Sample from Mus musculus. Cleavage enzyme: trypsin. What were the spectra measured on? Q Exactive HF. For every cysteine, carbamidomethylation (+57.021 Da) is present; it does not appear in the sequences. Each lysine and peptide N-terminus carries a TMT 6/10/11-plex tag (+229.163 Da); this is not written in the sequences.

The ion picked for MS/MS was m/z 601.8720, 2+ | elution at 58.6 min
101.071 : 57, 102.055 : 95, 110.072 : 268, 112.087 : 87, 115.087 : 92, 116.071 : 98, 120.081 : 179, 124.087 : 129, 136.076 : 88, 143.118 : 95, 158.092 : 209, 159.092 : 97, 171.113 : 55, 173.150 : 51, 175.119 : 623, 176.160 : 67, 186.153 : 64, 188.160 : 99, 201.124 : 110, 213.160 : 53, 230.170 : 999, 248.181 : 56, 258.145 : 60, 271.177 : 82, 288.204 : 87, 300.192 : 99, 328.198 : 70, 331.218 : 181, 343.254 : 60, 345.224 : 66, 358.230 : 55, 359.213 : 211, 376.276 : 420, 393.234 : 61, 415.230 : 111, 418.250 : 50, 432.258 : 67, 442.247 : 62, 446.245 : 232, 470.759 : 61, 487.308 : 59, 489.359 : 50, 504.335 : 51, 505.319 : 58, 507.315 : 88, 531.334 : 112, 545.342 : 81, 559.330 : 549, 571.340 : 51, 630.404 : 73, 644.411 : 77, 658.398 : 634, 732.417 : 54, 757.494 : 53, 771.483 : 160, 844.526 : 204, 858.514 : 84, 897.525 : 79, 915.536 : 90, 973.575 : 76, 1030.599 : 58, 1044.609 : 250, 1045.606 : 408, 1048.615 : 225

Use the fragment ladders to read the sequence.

With a charge of 2+, the precursor at m/z 601.8720 amounts to 1201.729 Da as a neutral molecule.

y ions: C-terminus first, starting mass water plus a proton (19.018):
y1 175.119: +156.101 = R
y2 288.204: +113.085 = L/I
y3 345.224: +57.020 = G
y4 432.258: +87.034 = S
y5 545.342: +113.084 = L/I
y6 644.411: +99.069 = V
y7 757.494: +113.083 = L/I
y8 844.526: +87.032 = S
The gap from the last y ion to the whole peptide (MH+) is 358.21, which corresponds to E with the terminal +229.16

b series, reading in from the N-terminus, initial value a proton (1.007):
b1 359.213: +358.206 = E with the terminal +229.16
b2 446.245: +87.032 = S
b3 559.330: +113.085 = L/I
b4 658.398: +99.068 = V
b5 771.483: +113.085 = L/I
b6 858.514: +87.031 = S
b7 915.536: +57.022 = G
From the last b ion to the whole peptide (MH+, less water): 269.19 = a gap, perhaps L/I + R

The matching sequence is ESLVISGLR, which has a calculated mass of 1201.723 Da. The masses do not tell L from I, so that choice is not read from the ladders.

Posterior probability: 0.99
Assigned peaks: 175.119 y1, 288.204 y2, 345.224 y3, 432.258 y4, 545.342 y5, 644.411 y6, 757.494 y7, 844.526 y8, 359.213 b1, 446.245 b2, 559.330 b3, 658.398 b4, 771.483 b5, 858.514 b6, 915.536 b7, 158.092 y1-NH3, 271.177 y2-NH3, 328.198 y3-NH3, 415.230 y4-NH3, 897.525 b7-H2O, 331.218 a1, 418.250 a2, 531.334 a3, 630.404 a4, 143.118 int GL-CO, 171.113 int GL, 201.124 int SL, 213.160 int LV, 258.145 int ISG, 300.192 int SLV, 102.055 immonium E, 112.087 immonium R-NH3, 230.170 cleaved tag